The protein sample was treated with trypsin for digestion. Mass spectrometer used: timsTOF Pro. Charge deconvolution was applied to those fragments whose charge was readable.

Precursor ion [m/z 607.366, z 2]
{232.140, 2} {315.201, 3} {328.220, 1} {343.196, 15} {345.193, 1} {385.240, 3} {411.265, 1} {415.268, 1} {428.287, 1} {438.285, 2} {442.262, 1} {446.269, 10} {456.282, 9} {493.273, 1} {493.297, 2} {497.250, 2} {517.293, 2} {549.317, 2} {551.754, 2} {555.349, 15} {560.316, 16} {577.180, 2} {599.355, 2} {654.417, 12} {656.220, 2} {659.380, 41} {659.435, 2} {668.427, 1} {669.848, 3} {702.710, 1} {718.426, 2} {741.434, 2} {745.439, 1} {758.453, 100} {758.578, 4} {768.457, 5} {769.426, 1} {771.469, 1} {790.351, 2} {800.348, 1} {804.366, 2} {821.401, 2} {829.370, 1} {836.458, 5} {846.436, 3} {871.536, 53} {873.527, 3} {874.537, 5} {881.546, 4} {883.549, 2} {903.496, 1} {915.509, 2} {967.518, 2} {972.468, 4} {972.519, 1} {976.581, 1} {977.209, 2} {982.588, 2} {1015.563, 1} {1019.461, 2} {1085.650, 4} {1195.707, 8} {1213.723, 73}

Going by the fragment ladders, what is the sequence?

Precursor at m/z 607.366 and 2+, hence neutral mass 1212.717 Da.

The y ladder begins at 19.018 (water plus a proton) and is read from the C-terminus:
y2 232.140: +213.122 = a mass that would fit G + R, or N + V
y4 446.269: +214.129 = a mass that would fit L/I + T
y5 560.316: +114.047 = N
y6 659.380: +99.064 = V
y7 758.453: +99.073 = V
y8 871.536: +113.083 = L/I
y 1085.650: +214.114 = a mass that would fit D + V, or L/I + T
Delta (MH+ - last y): 128.07 = a mass that would fit Q, or A + G

The b series goes from the N-terminus, and its starting value is a proton (1.007):
b 343.196: +342.189 = a mass that would fit R + W
b 456.282: +113.086 = L/I
b 555.349: +99.067 = V
b 654.417: +99.068 = V
b 768.457: +114.040 = N
b 881.546: +113.089 = L/I
b 982.588: +101.042 = T
Whole peptide (MH+, less water) minus the last b ion: 213.13 = a mass that would fit G + R, or N + V

Putting the steps together: {128.07}{214.114}LVVNLT{213.122}. This is not a full sequence. L = Leu or Ile.

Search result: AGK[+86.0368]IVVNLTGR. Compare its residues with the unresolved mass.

- AG: calculated 128.059, observed 128.07
- K[+86.0368]: calculated 214.132, observed 214.114
- GR: calculated 213.123, observed 213.122
Its calculated mass is 1212.719 Da, and the precursor gives 1212.717.

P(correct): 0.90
Ions assigned:
mz,ion
232.140,y2
315.201,a3
328.220,internal K[+86.0368]I
343.196,b3
428.287,a4
446.269,y4
456.282,b4
555.349,b5
560.316,y5
654.417,b6
659.380,y6
741.434,y7-NH3
758.453,y7
768.457,b7
871.536,y8
881.546,b8
982.588,b9
1085.650,y9
1213.723,parent